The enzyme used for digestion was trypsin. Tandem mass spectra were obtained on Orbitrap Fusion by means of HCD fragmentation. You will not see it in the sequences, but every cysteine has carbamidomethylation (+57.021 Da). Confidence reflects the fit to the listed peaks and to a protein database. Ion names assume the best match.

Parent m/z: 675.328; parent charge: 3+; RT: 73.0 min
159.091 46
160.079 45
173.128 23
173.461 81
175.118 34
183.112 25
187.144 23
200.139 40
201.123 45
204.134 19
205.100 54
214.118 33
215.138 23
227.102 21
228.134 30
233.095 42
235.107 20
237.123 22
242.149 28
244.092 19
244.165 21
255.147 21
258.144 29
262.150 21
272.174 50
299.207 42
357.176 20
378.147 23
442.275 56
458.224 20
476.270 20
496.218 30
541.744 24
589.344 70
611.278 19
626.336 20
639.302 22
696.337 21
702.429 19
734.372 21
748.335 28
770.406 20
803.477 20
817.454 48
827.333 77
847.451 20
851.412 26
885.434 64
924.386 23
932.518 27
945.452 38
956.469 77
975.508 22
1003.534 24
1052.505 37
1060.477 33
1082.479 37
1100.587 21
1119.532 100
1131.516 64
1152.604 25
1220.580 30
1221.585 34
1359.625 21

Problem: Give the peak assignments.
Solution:
- Imm-W, 159.091
- y1, 175.118
- y2-NH3, 255.147
- y2, 272.174
- y4, 442.275
- int. DPPW, 496.218
- y5, 589.344
- y6, 702.429
- y7, 817.454
- b7, 827.333
- b8, 924.386
- y8, 1003.534
- y9, 1100.587

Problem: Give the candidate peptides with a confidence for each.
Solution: M(+15.99)AIHQDDPPWDIFGIPR
Match confidence: 99%

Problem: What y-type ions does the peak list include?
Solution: y1, y2, y4, y5, y6, y7, y8 and y9.

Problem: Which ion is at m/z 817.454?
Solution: Identity of m/z 817.454: y7 - the last 7 residues (DIFGIPR), charge 1+.

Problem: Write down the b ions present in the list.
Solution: b7 and b8.